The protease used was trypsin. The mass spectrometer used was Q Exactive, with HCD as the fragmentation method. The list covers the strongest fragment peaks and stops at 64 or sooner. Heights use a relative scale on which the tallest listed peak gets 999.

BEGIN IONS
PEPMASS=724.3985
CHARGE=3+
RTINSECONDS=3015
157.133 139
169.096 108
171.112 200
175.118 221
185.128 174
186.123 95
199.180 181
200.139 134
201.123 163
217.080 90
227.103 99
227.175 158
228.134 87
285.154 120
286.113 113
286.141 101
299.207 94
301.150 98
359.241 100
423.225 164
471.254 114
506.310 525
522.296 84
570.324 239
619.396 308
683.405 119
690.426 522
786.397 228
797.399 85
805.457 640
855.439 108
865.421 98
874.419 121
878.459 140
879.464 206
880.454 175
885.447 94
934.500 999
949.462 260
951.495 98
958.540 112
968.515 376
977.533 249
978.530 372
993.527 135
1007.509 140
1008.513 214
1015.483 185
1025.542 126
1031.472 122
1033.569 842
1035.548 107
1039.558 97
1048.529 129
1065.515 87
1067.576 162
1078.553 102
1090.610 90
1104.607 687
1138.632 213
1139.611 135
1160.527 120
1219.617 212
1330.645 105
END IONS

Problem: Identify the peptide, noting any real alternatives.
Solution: GKDVAVIGGGNVAVEDAIFLAR [0.99]

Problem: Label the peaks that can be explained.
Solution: 157.133 [int(AI-28)]; 169.096 [b2-17]; 171.112 [int(VA)]; 175.118 [y1]; 185.128 [int(AI)]; 186.123 [b2]; 228.134 [int(IGG)]; 285.154 [int(NVA)]; 286.113 [int(GGGN)]; 286.141 [int(DVA)]; 301.150 [b3]; 359.241 [y3]; 471.254 [b5]; 506.310 [y4]; 570.324 [b6]; 619.396 [y5]; 683.405 [b7]; 690.426 [y6]; 805.457 [y7]; 934.500 [y8]; 951.495 [b11-17]; 968.515 [b11]; 993.527 [y20^2]; 1033.569 [y9]; 1067.576 [b12]; 1104.607 [y10]; 1138.632 [b13]